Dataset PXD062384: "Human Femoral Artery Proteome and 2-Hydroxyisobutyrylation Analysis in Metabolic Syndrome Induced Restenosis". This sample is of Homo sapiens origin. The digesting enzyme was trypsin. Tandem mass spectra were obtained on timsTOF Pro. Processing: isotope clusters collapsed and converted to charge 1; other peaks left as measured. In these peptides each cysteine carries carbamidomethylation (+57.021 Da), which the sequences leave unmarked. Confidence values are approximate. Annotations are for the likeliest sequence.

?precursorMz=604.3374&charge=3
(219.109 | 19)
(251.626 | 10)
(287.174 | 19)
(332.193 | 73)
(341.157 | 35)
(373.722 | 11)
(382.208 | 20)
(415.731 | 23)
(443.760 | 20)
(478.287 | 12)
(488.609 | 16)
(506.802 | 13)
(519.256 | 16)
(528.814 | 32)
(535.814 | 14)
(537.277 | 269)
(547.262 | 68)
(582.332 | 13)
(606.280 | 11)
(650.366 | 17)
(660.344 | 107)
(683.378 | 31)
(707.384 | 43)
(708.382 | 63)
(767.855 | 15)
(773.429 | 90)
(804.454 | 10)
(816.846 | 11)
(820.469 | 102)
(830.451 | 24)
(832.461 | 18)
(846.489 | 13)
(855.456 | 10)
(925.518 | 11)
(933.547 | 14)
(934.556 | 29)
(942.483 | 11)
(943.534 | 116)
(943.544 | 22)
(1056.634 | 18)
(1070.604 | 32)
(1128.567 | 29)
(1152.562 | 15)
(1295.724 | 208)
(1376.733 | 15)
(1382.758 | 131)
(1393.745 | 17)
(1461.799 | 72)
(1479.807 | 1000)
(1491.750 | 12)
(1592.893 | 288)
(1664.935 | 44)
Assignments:
ion	m/z
y14+	1479.807
y15+	1592.893
y5+	537.277
y12+	1295.724
y13+	1382.758
int PSPQHI	660.344
y8+	820.469
b3+	332.193
y14-H2O+	1461.799
int PSPQH	547.262
y7+	707.384
y3+	341.157
y10+	1070.604
y13-NH3++	683.378
int PVGQ	382.208
b2+	219.109
y16++	832.461
y6+	650.366
y9+	933.547
y10++	535.814
Possible sequences:
1. FALPSPQHILGLPVGQH [secure]
Precursor error: +0.8 ppm | Share of listed intensity explained: 77% | From protein: NADH-cytochrome b5 reductase 3 (CYB5R3, P00387) | Measured neutral mass: 1809.990 Da | Termini: one end was not made by the enzyme